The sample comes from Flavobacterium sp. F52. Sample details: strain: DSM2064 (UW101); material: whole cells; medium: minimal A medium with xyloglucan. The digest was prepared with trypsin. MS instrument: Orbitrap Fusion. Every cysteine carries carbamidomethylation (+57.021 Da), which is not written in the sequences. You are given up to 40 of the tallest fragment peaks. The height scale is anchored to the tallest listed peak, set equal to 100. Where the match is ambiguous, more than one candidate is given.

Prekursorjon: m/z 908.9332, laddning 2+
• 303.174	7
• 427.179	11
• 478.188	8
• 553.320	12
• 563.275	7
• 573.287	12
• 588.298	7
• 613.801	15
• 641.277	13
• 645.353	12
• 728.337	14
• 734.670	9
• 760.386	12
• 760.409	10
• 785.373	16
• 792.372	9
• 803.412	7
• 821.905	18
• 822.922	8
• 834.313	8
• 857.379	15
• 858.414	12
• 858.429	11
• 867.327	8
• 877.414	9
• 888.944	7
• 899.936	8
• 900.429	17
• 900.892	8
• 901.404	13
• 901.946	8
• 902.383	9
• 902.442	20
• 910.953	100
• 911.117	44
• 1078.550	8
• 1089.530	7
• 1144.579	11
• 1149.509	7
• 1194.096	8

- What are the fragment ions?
  y5	645.353
y6	760.386
y9	1089.530
y10^2	613.801
y14^2	858.414
b4	478.188
b6	728.337
b7	857.379
parent-H2O^2	899.936
parent-NH3^2	900.429

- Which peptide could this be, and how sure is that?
  TFNDIHESLDIEDLR (prob. 99%)

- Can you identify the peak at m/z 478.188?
  m/z 478.188 is b4: the first 4 residues (TFND), charge 1+.

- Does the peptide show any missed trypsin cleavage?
  None.

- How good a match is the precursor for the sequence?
  The error is -6.6 ppm relative to the theoretical m/z of 908.9392.

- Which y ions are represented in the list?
  y5, y6, y9, y10 and y14.